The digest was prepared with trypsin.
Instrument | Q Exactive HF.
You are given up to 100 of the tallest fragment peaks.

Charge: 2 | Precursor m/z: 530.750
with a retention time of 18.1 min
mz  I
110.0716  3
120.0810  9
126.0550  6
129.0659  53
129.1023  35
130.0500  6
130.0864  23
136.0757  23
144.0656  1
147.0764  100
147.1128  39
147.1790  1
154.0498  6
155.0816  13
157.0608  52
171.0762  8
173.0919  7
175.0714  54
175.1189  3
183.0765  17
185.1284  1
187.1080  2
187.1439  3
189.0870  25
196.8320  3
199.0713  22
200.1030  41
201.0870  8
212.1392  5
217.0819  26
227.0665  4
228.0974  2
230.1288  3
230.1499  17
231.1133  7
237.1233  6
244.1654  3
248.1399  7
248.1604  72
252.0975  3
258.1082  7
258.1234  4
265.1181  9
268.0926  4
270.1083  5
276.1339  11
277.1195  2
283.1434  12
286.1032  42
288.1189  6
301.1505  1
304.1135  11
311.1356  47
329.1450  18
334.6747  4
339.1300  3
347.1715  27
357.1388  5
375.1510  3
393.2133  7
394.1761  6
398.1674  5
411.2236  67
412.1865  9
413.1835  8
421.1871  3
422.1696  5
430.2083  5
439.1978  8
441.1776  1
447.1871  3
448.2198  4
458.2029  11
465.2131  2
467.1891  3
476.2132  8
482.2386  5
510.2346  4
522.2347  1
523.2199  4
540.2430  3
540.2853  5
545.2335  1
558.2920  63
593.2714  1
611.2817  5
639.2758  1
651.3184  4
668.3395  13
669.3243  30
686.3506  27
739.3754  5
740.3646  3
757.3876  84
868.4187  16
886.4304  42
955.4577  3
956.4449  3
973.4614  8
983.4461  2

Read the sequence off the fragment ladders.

With m/z 530.750 and charge 2+, the precursor has a neutral mass of 1059.485 Da.

The y ladder begins at 19.018 (water plus a proton) and is read from the C-terminus:
y1 147.1128: +128.0950 = K
y2 248.1604: +101.0476 = T
y3 411.2236: +163.0632 = Y
y4 558.2920: +147.0684 = F
y5 686.3506: +128.0586 = Q
y6 757.3876: +71.0370 = A
y7 886.4304: +129.0428 = E
y8 973.4614: +87.0310 = S
Last y ion to MH+: 87.03 = S

We read the b series from the N-terminus, starting from a proton (1.007):
b2 175.0714: +174.0641 = a gap consistent with S + S
b3 304.1135: +129.0421 = E
b4 375.1510: +71.0375 = A

Record: peptide SSEAQFYTK, matched; mass 1059.487 Da, calculated.

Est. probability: 99%
Peak assignments: 120.08 (Imm-F), 129.10 (y1-H2O), 130.09 (y1-NH3), 136.08 (Imm-Y), 147.08 (a2), 147.11 (y1), 157.06 (b2-H2O), 173.09 (internal EA-CO), 175.07 (b2), 183.08 (internal EA-H2O), 189.09 (internal SE-CO), 199.07 (internal SE-H2O), 200.10 (internal AQ), 201.09 (internal EA), 217.08 (internal SE), 230.15 (y2-H2O), 237.12 (internal YT-CO), 248.14 (internal QF-CO), 248.16 (y2), 265.12 (internal YT), 270.11 (internal SEA-H2O), 276.13 (internal QF), 286.10 (b3-H2O), 288.12 (internal SEA), 304.11 (b3), 311.14 (internal EAQ-H2O), 329.15 (internal EAQ), 334.67 (y5-H2O++), 347.17 (internal AQF), 357.14 (b4-H2O), 375.15 (b4), 393.21 (y3-H2O), 394.18 (internal FYT-H2O), 411.22 (y3), 412.19 (internal FYT), 439.20 (internal QFY), 476.21 (internal EAQF), 510.23 (internal AQFY), 522.23 (p-NH3++), 540.24 (internal QFYT), 540.29 (y4-H2O), 558.29 (y4), 668.34 (y5-H2O), 669.32 (y5-NH3), 686.35 (y5), 739.38 (y6-H2O), 740.36 (y6-NH3), 757.39 (y6), 868.42 (y7-H2O), 886.43 (y7), 955.46 (y8-H2O), 973.46 (y8)